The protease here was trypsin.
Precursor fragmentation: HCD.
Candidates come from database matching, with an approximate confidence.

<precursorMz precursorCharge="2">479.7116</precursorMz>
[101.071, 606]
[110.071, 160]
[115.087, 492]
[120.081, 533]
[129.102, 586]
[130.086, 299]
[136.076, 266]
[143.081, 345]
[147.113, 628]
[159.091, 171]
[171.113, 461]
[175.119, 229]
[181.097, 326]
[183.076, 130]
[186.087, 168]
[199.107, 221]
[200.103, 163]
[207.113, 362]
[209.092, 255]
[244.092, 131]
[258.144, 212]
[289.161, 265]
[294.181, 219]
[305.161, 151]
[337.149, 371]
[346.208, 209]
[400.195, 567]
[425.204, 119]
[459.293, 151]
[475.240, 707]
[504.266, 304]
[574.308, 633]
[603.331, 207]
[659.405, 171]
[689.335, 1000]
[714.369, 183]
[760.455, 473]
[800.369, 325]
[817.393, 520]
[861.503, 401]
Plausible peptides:
  KMC[Carbamidomethyl]NYDK, probability 20%
  EADAFYDK, probability 10%
  another sequence or form, probability 70%
More than one peptide fits the precursor and some of the fragments.
Precursor neutral mass: 957.409 Da
Ion assignments, assuming the first:
- y1, 147.113
- y3, 425.204
- y1-H2O, 129.102
- y1-NH3, 130.086
- imm(Y), 136.076